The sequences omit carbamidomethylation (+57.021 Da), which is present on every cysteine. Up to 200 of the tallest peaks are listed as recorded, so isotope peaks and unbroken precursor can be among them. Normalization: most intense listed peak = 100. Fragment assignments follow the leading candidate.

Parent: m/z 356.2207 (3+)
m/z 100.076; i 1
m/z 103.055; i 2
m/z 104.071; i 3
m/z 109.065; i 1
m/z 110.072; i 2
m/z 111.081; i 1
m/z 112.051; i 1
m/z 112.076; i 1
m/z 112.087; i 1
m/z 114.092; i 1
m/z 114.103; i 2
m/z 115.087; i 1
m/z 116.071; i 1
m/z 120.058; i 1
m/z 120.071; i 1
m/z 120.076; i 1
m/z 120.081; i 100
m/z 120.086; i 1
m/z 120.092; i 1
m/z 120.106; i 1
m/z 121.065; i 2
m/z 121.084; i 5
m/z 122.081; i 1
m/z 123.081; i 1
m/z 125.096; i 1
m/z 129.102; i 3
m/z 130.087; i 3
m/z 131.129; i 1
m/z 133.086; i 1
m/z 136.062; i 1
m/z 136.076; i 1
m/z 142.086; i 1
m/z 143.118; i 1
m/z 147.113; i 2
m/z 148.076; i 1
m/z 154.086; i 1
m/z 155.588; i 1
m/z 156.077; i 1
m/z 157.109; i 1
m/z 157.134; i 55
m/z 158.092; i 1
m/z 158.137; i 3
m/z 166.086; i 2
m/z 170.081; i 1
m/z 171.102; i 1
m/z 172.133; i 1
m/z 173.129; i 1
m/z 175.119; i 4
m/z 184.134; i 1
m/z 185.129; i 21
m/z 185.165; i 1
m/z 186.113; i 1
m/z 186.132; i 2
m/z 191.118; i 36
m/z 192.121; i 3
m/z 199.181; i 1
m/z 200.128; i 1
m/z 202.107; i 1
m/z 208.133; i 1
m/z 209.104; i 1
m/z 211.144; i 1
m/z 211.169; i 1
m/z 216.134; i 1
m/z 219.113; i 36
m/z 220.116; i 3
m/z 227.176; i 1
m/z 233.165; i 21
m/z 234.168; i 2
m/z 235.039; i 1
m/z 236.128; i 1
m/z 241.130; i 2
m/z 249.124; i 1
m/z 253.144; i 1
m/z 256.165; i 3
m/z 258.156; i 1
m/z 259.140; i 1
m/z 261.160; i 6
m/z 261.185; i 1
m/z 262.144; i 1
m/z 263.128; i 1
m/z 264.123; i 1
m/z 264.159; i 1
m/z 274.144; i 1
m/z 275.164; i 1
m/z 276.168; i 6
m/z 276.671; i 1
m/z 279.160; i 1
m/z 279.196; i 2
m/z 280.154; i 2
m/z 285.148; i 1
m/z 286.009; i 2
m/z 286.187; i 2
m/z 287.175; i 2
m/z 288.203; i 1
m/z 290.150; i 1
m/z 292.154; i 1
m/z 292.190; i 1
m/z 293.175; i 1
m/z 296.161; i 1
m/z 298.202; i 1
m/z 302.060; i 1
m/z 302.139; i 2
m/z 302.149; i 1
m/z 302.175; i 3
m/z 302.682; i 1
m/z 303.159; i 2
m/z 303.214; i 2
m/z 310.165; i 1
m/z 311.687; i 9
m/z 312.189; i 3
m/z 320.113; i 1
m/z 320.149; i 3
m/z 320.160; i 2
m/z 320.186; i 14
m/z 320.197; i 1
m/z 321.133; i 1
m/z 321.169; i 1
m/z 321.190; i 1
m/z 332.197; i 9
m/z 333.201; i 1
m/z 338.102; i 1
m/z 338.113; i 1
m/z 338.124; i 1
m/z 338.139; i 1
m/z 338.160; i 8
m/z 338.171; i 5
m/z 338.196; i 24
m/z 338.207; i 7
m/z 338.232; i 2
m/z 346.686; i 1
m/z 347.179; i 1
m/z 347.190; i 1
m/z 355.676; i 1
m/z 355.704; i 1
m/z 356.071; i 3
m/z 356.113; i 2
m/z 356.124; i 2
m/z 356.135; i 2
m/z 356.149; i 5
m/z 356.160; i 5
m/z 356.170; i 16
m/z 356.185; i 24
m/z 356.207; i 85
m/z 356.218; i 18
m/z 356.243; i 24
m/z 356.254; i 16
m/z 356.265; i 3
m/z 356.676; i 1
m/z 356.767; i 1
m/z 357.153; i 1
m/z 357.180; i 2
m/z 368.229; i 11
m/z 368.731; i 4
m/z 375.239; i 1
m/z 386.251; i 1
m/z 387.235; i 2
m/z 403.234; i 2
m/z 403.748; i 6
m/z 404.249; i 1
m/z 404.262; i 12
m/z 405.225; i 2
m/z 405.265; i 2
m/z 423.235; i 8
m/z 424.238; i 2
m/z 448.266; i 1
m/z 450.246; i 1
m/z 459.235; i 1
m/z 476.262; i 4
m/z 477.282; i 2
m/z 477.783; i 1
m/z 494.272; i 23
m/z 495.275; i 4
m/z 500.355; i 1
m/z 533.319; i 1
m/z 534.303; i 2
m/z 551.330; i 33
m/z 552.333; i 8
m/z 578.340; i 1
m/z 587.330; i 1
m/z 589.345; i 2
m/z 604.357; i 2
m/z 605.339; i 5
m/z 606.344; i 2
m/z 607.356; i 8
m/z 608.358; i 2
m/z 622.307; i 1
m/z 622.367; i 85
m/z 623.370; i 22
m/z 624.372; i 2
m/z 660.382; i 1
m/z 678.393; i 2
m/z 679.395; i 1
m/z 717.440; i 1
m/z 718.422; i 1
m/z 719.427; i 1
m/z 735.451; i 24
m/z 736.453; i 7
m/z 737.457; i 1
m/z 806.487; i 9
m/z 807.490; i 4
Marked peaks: 147.113 = y1 +K, 303.214 = y2 +R, 404.262 = y3 +T, 551.330 = y4 +F, 276.168 = y4++, 622.367 = y5 +A, 311.687 = y5++, 735.451 = y6 +I, 368.229 = y6++, 806.487 = y7 +A, 403.748 = y7++, 477.282 = y8++ +F, 261.160 = b2 +IF, 332.197 = b3 +A, 129.102 = y1-H2O, 130.087 = y1-NH3, 286.187 = y2-NH3, 386.251 = y3-H2O, 387.235 = y3-NH3, 533.319 = y4-H2O, 534.303 = y4-NH3, 604.357 = y5-H2O, 605.339 = y5-NH3, 302.682 = y5-H2O++, 717.440 = y6-H2O, 718.422 = y6-NH3, 233.165 = a2, 356.218 = precursor+++, 157.134 = int(AI-CO), 185.129 = int(AI), 191.118 = int(FA-CO), 219.113 = int(FA), 249.124 = int(FT), 256.165 = int(AIA), 258.156 = int(TR), 302.149 = int(AFT-H2O), 320.160 = int(AFT), 403.234 = int(FAIA), 405.225 = int(FTR), 476.262 = int(AFTR), 112.087 = imm(R-NH3), 120.081 = imm(F), 158.137 = int(AI-CO) isotope, 186.132 = int(AI) isotope, 192.121 = int(FA-CO) isotope, 220.116 = int(FA) isotope, 234.168 = a2 isotope, 276.671 = y4++ isotope, 312.189 = y5++ isotope, 333.201 = b3 isotope, 368.731 = y6++ isotope, 404.249 = y7++ isotope, 405.265 = y3 isotope, 477.783 = y8++ isotope, 552.333 = y4 isotope, 606.344 = y5-NH3 isotope, 623.370 = y5 isotope, 624.372 = y5 2nd isotope, 719.427 = y6-NH3 isotope, 736.453 = y6 isotope, 737.457 = y6 2nd isotope, 807.490 = y7 isotope
Peptide call: IFAIAFTRK (prob. 99%)
Modifications: none; Chemical formula: C52H83N13O11; Theoretical neutral mass: 1065.6335 Da; Matched intensity: 60%; Bond coverage: 8 of 8; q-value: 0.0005; Neutral mass: 1065.640 Da

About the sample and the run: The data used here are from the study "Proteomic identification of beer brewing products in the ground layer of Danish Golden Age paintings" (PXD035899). Sample conditions: material: painting ground layer (canvas). The protein sample was treated with trypsin for digestion. The peptide ions were fragmented by HCD; the mass spectrometer was Q Exactive HF.